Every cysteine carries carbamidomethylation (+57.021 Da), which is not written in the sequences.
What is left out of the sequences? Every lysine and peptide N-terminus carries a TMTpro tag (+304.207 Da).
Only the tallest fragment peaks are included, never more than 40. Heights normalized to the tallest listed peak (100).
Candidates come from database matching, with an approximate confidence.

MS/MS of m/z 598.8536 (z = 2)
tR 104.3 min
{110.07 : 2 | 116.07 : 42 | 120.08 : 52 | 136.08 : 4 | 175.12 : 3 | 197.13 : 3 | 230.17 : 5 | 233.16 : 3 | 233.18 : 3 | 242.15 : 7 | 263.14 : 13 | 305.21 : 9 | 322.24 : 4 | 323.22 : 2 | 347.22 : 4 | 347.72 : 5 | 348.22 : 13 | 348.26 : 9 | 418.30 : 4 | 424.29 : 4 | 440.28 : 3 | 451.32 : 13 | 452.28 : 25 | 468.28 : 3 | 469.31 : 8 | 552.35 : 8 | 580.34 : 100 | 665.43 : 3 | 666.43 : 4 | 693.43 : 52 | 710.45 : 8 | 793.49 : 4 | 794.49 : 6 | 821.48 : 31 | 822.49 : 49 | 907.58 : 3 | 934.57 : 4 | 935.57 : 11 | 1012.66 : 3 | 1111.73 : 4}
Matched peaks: y1 at 116.07 | y2 at 263.14 | b1 at 452.28 | b2 at 580.34 | b3 at 693.43 | b4 at 821.48 | b5 at 934.57 | a1 at 424.29 | a2 at 552.35 | a3 at 665.43 | a4 at 793.49 | QL internal at 242.15 | imm(F) at 120.08 | cleaved tag at 305.21
Best candidate: FQLQLFP [near certain]
Chemical formula: C53[13C]7H90N10[15N]2O13
Calculated mass: 1195.6926 Da
Explained intensity: 67%
Cleavages seen: 6 of 6
Observed mass: 1195.693 Da
Order not shown by the fragments: none

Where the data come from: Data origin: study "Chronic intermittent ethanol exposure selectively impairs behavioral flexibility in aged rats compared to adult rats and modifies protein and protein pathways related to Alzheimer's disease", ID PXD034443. Source organism: Rattus norvegicus. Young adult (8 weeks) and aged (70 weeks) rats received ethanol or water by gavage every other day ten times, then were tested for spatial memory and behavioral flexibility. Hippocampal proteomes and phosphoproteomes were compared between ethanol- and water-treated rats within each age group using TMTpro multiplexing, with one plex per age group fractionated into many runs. Recorded for this sample: material: hippocampus; time: aged (70 weeks old at start); tmt mix: ethanol gavage and water gavage rats; fraction: 19. Enzyme: trypsin. Spectrometer: Q Exactive HF.